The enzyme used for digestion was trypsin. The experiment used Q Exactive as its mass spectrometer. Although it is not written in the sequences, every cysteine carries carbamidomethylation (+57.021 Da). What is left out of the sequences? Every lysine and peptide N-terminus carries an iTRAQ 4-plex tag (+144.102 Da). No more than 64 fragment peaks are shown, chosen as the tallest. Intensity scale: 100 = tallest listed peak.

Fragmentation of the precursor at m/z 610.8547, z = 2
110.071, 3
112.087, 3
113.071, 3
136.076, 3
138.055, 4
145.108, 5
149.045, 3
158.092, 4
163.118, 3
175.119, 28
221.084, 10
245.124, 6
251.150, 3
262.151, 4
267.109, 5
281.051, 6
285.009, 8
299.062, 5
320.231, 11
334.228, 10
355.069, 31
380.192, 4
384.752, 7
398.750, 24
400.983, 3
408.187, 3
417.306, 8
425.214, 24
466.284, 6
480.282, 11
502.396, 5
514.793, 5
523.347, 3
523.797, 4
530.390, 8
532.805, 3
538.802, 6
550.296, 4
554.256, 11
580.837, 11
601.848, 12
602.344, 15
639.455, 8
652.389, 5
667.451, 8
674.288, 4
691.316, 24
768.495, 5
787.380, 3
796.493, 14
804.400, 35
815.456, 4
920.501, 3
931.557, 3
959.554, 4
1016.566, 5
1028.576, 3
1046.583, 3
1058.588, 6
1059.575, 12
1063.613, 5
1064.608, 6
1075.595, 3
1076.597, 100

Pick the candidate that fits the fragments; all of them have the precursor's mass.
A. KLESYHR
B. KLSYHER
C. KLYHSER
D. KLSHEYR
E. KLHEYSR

The answer is E.

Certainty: near certain
What each peak is: 110.071 Imm-H | 112.087 Imm-R-NH3 | 136.076 Imm-Y | 145.108 intact tag | 158.092 y1-NH3 | 175.119 y1 | 245.124 y2-NH3 | 251.150 LH internal | 262.151 y2 | 267.109 HE internal | 380.192 LHE internal | 398.750 b4++ | 408.187 y3-NH3 | 417.306 b1 | 425.214 y3 | 480.282 b5++ | 502.396 a2 | 514.793 b6-H2O++ | 523.797 b6++ | 530.390 b2 | 554.256 y4 | 601.848 p-H2O++ | 602.344 p-NH3++ | 639.455 a3 | 667.451 b3 | 674.288 y5-NH3 | 691.316 y5 | 768.495 a4 | 787.380 y6-NH3 | 796.493 b4 | 804.400 y6 | 931.557 a5 | 959.554 b5 | 1028.576 b6-H2O | 1046.583 b6